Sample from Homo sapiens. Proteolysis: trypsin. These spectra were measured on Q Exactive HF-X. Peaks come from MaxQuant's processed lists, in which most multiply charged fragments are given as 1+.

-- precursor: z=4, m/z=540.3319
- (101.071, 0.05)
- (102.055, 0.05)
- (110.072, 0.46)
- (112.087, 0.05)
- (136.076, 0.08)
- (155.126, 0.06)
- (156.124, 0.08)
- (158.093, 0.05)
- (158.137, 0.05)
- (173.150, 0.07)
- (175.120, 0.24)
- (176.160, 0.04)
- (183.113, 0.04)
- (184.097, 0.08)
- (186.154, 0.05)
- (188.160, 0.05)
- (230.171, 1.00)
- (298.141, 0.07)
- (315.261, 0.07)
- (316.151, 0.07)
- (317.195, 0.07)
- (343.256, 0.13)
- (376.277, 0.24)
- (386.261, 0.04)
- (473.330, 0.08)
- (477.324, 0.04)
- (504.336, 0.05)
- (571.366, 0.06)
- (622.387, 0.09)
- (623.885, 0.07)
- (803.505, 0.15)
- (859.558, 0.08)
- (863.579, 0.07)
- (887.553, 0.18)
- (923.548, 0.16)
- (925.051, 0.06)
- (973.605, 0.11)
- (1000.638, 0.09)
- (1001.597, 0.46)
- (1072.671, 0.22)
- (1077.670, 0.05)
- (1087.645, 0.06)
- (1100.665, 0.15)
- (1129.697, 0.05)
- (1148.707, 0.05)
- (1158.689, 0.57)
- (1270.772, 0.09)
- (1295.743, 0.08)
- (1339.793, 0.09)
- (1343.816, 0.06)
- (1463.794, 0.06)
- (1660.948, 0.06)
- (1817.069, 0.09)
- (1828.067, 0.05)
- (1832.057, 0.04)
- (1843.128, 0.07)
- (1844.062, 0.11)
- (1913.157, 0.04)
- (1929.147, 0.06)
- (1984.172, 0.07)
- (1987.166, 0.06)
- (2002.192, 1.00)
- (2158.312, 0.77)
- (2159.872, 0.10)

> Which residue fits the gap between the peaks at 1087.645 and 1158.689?
The interval measures 71.044 and matches alanine (A), residue mass 71.037.

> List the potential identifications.
[+229.1629]-IYK[+229.1629]HAGNIK[+229.1629]EAAR (99%)

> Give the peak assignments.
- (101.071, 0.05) unassigned
- (102.055, 0.05) immonium E
- (110.072, 0.46) immonium H
- (112.087, 0.05) immonium R-NH3
- (136.076, 0.08) immonium Y
- (155.126, 0.06) unassigned
- (156.124, 0.08) unassigned
- (158.093, 0.05) y1-NH3
- (158.137, 0.05) unassigned
- (173.150, 0.07) unassigned
- (175.120, 0.24) y1
- (176.160, 0.04) unassigned
- (183.113, 0.04) unassigned
- (184.097, 0.08) unassigned
- (186.154, 0.05) unassigned
- (188.160, 0.05) unassigned
- (230.171, 1.00) intact tag
- (298.141, 0.07) unassigned
- (315.261, 0.07) a1
- (316.151, 0.07) unassigned
- (317.195, 0.07) y3
- (343.256, 0.13) b1
- (376.277, 0.24) unassigned
- (386.261, 0.04) unassigned
- (473.330, 0.08) unassigned
- (477.324, 0.04) unassigned
- (504.336, 0.05) unassigned
- (571.366, 0.06) unassigned
- (622.387, 0.09) unassigned
- (623.885, 0.07) unassigned
- (803.505, 0.15) unassigned
- (859.558, 0.08) unassigned
- (863.579, 0.07) b3
- (887.553, 0.18) unassigned
- (923.548, 0.16) unassigned
- (925.051, 0.06) unassigned
- (973.605, 0.11) unassigned
- (1000.638, 0.09) b4
- (1001.597, 0.46) unassigned
- (1072.671, 0.22) unassigned
- (1077.670, 0.05) unassigned
- (1087.645, 0.06) y8
- (1100.665, 0.15) unassigned
- (1129.697, 0.05) unassigned
- (1148.707, 0.05) unassigned
- (1158.689, 0.57) y9
- (1270.772, 0.09) unassigned
- (1295.743, 0.08) y10
- (1339.793, 0.09) unassigned
- (1343.816, 0.06) unassigned
- (1463.794, 0.06) unassigned
- (1660.948, 0.06) unassigned
- (1817.069, 0.09) unassigned
- (1828.067, 0.05) unassigned
- (1832.057, 0.04) unassigned
- (1843.128, 0.07) unassigned
- (1844.062, 0.11) unassigned
- (1913.157, 0.04) b11
- (1929.147, 0.06) unassigned
- (1984.172, 0.07) unassigned
- (1987.166, 0.06) unassigned
- (2002.192, 1.00) unassigned
- (2158.312, 0.77) p
- (2159.872, 0.10) unassigned

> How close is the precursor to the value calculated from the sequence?
Since the calculated m/z is 540.3320, the error works out to -0.3 ppm.

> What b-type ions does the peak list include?
b1, b3, b4 and b11.

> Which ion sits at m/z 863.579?
The peak at m/z 863.579 is the ion b3, which here means the first 3 residues (IYK), charge 1+.